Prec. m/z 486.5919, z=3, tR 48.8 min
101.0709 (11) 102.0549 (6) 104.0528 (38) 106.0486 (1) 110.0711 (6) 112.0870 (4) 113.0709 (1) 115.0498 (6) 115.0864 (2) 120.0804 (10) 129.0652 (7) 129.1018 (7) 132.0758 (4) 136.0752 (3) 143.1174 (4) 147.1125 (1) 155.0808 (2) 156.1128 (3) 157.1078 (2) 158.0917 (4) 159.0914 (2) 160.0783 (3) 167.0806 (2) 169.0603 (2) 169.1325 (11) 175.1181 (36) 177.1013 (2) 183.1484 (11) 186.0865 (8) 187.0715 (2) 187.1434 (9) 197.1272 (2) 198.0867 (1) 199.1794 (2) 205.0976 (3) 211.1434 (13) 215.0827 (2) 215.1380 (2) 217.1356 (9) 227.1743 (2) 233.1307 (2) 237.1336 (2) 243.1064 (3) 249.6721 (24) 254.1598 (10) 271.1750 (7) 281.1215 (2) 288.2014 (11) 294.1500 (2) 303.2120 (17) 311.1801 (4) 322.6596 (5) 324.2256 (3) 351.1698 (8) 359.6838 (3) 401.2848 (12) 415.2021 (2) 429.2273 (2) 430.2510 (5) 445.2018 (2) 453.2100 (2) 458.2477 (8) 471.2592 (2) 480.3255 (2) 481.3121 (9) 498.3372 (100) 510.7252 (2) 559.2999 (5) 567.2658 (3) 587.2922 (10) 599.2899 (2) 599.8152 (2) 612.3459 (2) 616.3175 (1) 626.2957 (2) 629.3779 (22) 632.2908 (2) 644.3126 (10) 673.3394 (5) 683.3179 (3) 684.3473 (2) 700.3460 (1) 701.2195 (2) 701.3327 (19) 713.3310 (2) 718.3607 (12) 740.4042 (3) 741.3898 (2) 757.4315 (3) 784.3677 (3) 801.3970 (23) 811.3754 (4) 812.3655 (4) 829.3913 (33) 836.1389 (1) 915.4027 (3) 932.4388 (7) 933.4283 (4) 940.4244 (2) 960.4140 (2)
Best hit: RPGFEGGQMPLIR
Probability correct: 0.99
Formula: C64H104N20O17S; Calculated monoisotopic mass: 1456.7609 Da; Share of listed intensity explained: 76%; Neutral mass: 1456.754 Da; Stretches of unproven order: R1-P2
Ion assignments: imm. Q = 101.0709 | imm. E = 102.0549 | imm. M = 104.0528 | imm. R-NH3 = 112.0870 | int GG = 115.0498 | imm. F = 120.0804 | int PG = 155.0808 | y1-H2O = 157.1078 | y1-NH3 = 158.0917 | int EG-H2O = 169.0603 | y1 = 175.1181 | int GF-CO = 177.1013 | int PL-CO = 183.1484 | int GQ = 186.0865 | int EG = 187.0715 | int LI-CO = 199.1794 | int GF = 205.0976 | int PL = 211.1434 | int LI = 227.1743 | b2-NH3 = 237.1336 | int GGQ = 243.1064 | y4^2 = 249.6721 | b2 = 254.1598 | y2-NH3 = 271.1750 | y2 = 288.2014 | b5^2 = 294.1500 | b3 = 311.1801 | b6^2 = 322.6596 | int PLI = 324.2256 | b7^2 = 351.1698 | y3 = 401.2848 | b8^2 = 415.2021 | a4 = 430.2510 | b4 = 458.2477 | y4-H2O = 480.3255 | y4-NH3 = 481.3121 | y4 = 498.3372 | a5 = 559.2999 | b5 = 587.2922 | y5-NH3 = 612.3459 | a6 = 616.3175 | b6-H2O = 626.2957 | y5 = 629.3779 | b6 = 644.3126 | a7 = 673.3394 | b7-H2O = 683.3179 | b7 = 701.3327 | y6-NH3 = 740.4042 | y6 = 757.4315 | a8 = 801.3970 | b8-H2O = 811.3754 | b8-NH3 = 812.3655 | b8 = 829.3913

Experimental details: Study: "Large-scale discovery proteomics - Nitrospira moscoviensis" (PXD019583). Source organism: Nitrospira moscoviensis. Recorded for this sample: run type: fraction series; strain: M-1; genome: NZ_CP011801.1; material: cells; medium: NOB mineral salts medium with nitrite; setting: membrane bioreactor, steady state; extract: soluble protein fraction, high pH reversed-phase fractionated; fraction: high pH fraction 6. Digestion of the proteins employed trypsin. The measurements were made on Q Exactive.